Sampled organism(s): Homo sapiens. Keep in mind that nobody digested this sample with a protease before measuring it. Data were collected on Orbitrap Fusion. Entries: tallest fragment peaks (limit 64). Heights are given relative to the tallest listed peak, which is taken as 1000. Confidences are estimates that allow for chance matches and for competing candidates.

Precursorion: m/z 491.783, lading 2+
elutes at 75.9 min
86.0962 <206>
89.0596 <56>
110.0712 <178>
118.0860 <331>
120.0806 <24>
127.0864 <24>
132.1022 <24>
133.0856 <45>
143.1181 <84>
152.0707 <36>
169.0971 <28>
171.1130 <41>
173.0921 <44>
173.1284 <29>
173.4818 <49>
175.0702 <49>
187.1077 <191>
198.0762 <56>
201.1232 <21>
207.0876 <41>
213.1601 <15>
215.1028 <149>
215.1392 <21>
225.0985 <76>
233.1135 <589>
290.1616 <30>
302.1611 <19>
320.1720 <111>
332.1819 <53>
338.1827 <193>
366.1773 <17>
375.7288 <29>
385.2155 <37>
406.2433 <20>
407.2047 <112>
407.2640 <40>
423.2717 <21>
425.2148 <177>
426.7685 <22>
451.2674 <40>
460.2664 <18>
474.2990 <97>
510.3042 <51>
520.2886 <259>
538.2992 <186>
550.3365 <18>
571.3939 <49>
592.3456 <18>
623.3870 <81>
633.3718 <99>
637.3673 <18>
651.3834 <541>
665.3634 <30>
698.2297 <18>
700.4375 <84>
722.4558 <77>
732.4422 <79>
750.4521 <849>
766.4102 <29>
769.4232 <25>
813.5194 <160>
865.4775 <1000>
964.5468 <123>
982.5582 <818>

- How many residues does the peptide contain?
  9 residues.

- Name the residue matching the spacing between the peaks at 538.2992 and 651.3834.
  The peaks are 113.0842 apart, matching leucine or isoleucine (L/I) with residue mass 113.0841.

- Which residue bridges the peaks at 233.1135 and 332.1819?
  For a gap of 99.0684, the match is valine (V), with residue mass 99.0684.

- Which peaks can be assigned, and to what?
  118.0860  y1 +V
233.1135  y2 +D
332.1819  y3 +V
201.1232  b2 +SL
338.1827  b3 +H
425.2148  b4 +S
538.2992  b5 +L
651.3834  b6 +L
750.4521  b7 +V
375.7288  b7^2
865.4775  b8 +D
215.1028  y2-H2O
320.1720  b3-H2O
407.2047  b4-H2O
520.2886  b5-H2O
633.3718  b6-H2O
732.4422  b7-H2O
173.1284  a2
510.3042  a5
623.3870  a6
722.4558  a7
982.5582  precursor
207.0876  int HS-H2O
213.1601  int LV
225.0985  int HS
451.2674  int LHSL
86.0962  imm(L/I)
110.0712  imm(H)

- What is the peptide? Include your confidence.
    SLHSLLVDV (99%)

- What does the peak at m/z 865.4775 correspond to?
  m/z: 865.4775 | Ion: b8 | Description: the first 8 residues (SLHSLLVD), charge 1+

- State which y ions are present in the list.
  y1, y2 and y3.